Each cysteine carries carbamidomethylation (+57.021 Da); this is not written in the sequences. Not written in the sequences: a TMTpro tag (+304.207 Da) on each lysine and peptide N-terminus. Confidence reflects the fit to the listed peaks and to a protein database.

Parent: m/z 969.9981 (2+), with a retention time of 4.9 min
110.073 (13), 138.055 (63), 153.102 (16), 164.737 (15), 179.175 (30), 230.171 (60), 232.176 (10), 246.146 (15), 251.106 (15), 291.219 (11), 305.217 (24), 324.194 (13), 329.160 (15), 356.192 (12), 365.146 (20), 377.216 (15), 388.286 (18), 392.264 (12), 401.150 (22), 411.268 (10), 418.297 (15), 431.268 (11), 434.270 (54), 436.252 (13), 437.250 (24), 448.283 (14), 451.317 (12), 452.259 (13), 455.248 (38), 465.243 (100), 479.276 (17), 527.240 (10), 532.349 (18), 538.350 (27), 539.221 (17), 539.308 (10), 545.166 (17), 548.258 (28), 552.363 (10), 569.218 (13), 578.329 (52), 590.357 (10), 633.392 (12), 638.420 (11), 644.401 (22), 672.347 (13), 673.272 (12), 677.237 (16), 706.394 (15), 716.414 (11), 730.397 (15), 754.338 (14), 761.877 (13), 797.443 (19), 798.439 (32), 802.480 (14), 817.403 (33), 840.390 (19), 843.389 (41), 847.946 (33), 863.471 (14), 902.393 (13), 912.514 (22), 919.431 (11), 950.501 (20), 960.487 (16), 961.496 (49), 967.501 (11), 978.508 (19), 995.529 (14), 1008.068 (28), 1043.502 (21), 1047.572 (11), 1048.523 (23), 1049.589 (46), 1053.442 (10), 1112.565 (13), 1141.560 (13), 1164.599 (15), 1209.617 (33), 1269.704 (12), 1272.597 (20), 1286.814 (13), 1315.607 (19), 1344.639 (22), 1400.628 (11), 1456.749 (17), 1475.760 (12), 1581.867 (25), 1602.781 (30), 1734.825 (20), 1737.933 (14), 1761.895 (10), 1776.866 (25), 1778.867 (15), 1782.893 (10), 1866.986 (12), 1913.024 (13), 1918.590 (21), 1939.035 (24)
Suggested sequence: CLQANSYMESK (very strong, 99%)
Calculated monoisotopic mass: 1937.9836 Da
Precursor mass error: -1.0 ppm
Share of listed intensity explained: 24%
Protein: Cx9C motif-containing protein 4 (CMC4, P56277)
Protein positions: 17-27
Species: Homo sapiens
Neutral mass: 1937.982 Da
Stretches of unproven order: A4-N5
Peaks accounted for:
int(NSY) 365.146
a1 437.250
y1 451.317
b1 465.243
y2 538.350
b2 578.329
b3 706.394
y4 798.439
a6 950.501
b6-H2O 960.487
y5 961.496
b6 978.508
y6 1048.523
b7 1141.560
b8 1272.597
y9-NH3 1344.639
y10-H2O 1456.749

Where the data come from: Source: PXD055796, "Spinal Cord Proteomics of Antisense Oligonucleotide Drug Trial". The sample was obtained from Homo sapiens. Sample details: run type: fraction series; material: spinal cord tissue; extract: high-pH reversed-phase peptide fraction; fraction: 86. The protease here was trypsin. The peptide ions were fragmented by HCD; the mass spectrometer was Orbitrap Astral.